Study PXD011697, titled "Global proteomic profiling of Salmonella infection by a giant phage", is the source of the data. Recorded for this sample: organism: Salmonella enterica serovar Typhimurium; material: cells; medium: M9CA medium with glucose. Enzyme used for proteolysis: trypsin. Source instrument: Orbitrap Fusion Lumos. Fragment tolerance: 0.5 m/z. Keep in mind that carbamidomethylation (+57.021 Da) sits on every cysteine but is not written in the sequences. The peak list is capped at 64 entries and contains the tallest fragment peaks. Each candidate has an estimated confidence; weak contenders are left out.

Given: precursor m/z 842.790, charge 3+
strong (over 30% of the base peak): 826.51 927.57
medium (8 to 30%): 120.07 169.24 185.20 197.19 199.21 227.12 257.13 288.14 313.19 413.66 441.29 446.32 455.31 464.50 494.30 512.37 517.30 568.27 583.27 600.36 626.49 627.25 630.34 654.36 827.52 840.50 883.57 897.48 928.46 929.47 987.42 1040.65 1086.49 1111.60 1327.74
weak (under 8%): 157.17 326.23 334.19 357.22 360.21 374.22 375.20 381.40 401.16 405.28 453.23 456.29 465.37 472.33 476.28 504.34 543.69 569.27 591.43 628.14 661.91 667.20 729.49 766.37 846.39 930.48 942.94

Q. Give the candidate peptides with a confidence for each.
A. ALQQAAAGEM[+15.9949]VLSEALTPVLAASLR (prob. 0.99)

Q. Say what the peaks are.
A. y(2) = 288.14; y(3) = 375.20; y(4) = 446.32; y(5) = 517.30; y(6) = 630.34; y(7) = 729.49; y(8) = 826.51; y(9) = 927.57; y(9)(2+) = 464.50; y(10) = 1040.65; y(11) = 1111.60; y(13) = 1327.74; b(2) = 185.20; b(3) = 313.19; b(4) = 441.29; b(5) = 512.37; b(6) = 583.27; b(7) = 654.36; b(9) = 840.50; b(10) = 987.42; b(11) = 1086.49; b(12)(2+) = 600.36; y(3)-H2O = 357.22; b(5)-H2O = 494.30; b(12)-H2O(2+) = 591.43; y(8) 13C = 827.52; y(9) 13C = 928.46

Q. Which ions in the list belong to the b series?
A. b2, b3, b4, b5, b6, b7, b9, b10, b11 and b12.

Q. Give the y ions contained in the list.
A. y2, y3, y4, y5, y6, y7, y8, y9, y10, y11 and y13.

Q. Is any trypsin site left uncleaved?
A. No site was missed.

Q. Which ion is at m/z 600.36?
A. Peak m/z 600.36 -> b(12)(2+): the first 12 residues (ALQQAAAGEMVL), charge 2+.